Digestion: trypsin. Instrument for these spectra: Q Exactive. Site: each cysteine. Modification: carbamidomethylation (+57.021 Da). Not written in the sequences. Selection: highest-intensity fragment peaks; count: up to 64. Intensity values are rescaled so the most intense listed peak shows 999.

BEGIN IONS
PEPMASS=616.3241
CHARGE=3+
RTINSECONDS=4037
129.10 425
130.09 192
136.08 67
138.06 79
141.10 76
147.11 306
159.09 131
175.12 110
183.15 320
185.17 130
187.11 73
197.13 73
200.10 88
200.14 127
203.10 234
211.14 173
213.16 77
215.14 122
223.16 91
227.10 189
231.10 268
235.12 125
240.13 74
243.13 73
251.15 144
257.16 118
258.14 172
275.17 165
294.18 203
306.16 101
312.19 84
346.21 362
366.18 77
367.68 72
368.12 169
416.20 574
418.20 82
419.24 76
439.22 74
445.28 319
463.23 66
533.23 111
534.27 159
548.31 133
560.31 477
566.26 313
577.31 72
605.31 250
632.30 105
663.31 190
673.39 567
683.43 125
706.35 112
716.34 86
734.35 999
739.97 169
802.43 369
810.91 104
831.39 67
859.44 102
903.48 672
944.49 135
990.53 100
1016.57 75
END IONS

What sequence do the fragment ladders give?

For the precursor at m/z 616.3241 in charge state 3+, the neutral mass is 1845.950 Da.

y series | from C-terminus | start H2O + H+ (19.018):
y1 147.11: +128.09 = K
y2 275.17: +128.06 = Q
y3 346.21: +71.04 = A
y4 445.28: +99.07 = V
y5 560.31: +115.03 = D
y6 673.39: +113.08 = L/I
y7 802.43: +129.04 = E
y8 903.48: +101.05 = T
y9 1016.57: +113.09 = L/I
Gap from the last y ion to MH+: 830.39 = a gap, not read here

The b ions, taken from the N-terminus, build up from a proton (1.007):
b? 306.16: +305.15 = a gap, not read here
b? 419.24: +113.08 = L/I
b? 534.27: +115.03 = D
b? 605.31: +71.04 = A
b? 734.35: +129.04 = E
b? 944.49: +210.14 = a gap (could be L/I + P, in either order)

Joining the ladders at b 734.35 and y 1016.57: 97.05 = P

Combined: [gap 305.15]LDAEPLTELDVAQK. These steps give only the mass of each gap. I and L are not distinguished.

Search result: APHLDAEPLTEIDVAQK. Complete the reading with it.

APH accounts for the 305.15 gap (calc. 305.149).
Peptide mass: 1845.947 Da (calculated).

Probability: 99%
Annotated peaks:
m/z 129.10: y1-H2O+
m/z 130.09: y1-NH3+
m/z 141.10: a2+
m/z 147.11: y1+
m/z 183.15: int(PL-CO)
m/z 197.13: int(LT-H2O)
m/z 200.10: int(AQ)
m/z 203.10: int(TE-CO)
m/z 211.14: int(PL)
m/z 215.14: int(LT)
m/z 223.16: int(HL-CO)
m/z 227.10: int(EP)
m/z 231.10: int(TE)
m/z 235.12: int(PH)
m/z 243.13: int(EI)
m/z 251.15: int(HL)
m/z 257.16: y2-H2O+
m/z 258.14: y2-NH3+
m/z 275.17: y2+
m/z 294.18: int(PLT-H2O)
m/z 306.16: b3+
m/z 312.19: int(PLT)
m/z 346.21: y3+
m/z 366.18: int(HLD)
m/z 367.68: b7++
m/z 416.20: b8++
m/z 419.24: b4+
m/z 445.28: y4+
m/z 463.23: int(PHLD)
m/z 534.27: b5+
m/z 548.31: y10-H2O++
m/z 560.31: y5+
m/z 577.31: a6+
m/z 605.31: b6+
m/z 663.31: int(PHLDAE)
m/z 673.39: y6+
m/z 706.35: y13-NH3++
m/z 716.34: b7-H2O+
m/z 734.35: b7+
m/z 802.43: y7+
m/z 903.48: y8+
m/z 944.49: b9+
m/z 1016.57: y9+